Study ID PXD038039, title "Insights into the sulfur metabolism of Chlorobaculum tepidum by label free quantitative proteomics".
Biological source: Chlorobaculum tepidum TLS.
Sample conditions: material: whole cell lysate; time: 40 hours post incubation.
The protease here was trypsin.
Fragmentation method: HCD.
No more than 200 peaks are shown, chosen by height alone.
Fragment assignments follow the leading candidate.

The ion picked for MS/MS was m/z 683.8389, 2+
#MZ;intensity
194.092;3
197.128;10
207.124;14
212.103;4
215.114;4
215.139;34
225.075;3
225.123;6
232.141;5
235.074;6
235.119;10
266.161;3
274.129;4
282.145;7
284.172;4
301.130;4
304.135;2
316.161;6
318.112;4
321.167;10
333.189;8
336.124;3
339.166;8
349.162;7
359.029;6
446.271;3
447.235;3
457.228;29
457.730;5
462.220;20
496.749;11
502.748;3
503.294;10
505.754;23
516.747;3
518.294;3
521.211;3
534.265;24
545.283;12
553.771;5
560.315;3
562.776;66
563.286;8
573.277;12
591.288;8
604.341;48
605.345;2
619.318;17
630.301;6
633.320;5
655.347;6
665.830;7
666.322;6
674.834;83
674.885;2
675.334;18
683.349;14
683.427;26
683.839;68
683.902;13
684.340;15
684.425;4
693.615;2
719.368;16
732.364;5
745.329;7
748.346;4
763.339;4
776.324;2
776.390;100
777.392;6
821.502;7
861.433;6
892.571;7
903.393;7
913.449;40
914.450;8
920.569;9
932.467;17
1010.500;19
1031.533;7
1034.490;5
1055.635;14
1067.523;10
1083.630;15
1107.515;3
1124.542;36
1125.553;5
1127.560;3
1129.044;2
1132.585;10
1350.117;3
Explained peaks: 207.124 internal PH-CO | 212.103 internal GGP | 215.114 y2-NH3 | 215.139 a2 | 225.123 b2-H2O | 232.141 y2 | 235.119 internal PH | 282.145 b3-H2O | 316.161 y3-NH3 | 333.189 y3 | 339.166 b4-H2O | 349.162 internal GGPH | 446.271 y4 | 457.228 y9^2 | 457.730 y9^2 iso1 | 496.749 y10-H2O^2 | 503.294 y5 | 505.754 y10^2 | 534.265 y11^2 | 553.771 y12-H2O^2 | 562.776 y12^2 | 573.277 b6-H2O | 591.288 b6 | 604.341 y6 | 605.345 y6 iso1 | 619.318 y13^2 | 630.301 b7-H2O | 674.834 precursor-H2O^2 | 675.334 precursor-H2O^2 iso1 | 683.839 precursor^2 | 684.340 precursor^2 iso1 | 719.368 y7 | 745.329 b8-H2O | 763.339 b8 | 776.390 y8 | 777.392 y8 iso1 | 903.393 b10-H2O | 913.449 y9 | 914.450 y9 iso1 | 1010.500 y10 | 1034.490 b11 | 1067.523 y11 | 1107.515 y12-NH3 | 1124.542 y12 | 1125.553 y12 iso1
Potential peptides:
1) EIGGPHGDTGLTGR, probability 0.99
Modified residues: none
Monoisotopic mass: 1365.6637 Da
Precursor error: -0.3 ppm
Share of listed intensity explained: 72%
Bonds covered: 12 of 13
From protein: S-adenosylmethionine synthase (metK, Q8KEG7)
Location: 248-261
Termini: one end was not made by the enzyme
Order taken from the database: G13-R14